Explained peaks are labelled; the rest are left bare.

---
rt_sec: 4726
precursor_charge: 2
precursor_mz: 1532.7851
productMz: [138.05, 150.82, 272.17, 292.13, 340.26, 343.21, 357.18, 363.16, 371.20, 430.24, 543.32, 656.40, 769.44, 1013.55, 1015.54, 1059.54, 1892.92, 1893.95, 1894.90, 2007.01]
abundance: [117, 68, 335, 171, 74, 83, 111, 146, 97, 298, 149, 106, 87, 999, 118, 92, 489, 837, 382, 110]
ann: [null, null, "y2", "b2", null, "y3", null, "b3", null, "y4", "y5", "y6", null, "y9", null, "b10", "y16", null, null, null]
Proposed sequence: YQALGAELNVLPFC[Carbamidomethyl]SQFIPMEIISAPR (confidence 0.90)
Mods: carbamidomethylation on C14
Precursor error: -0.2 ppm
Source protein: Cytosolic 10-formyltetrahydrofolate dehydrogenase (ALDH1L1, O75891)
Position in protein: 73-99
Species: Homo sapiens
Order taken from the database: Y1-Q2, L4-V10, P12-I18, P19-E21, P26-R27

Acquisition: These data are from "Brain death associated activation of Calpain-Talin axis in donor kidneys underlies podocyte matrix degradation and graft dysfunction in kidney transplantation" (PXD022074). Species of origin: Homo sapiens. The proteins underwent trypsin digestion. The instrument was Q Exactive HF.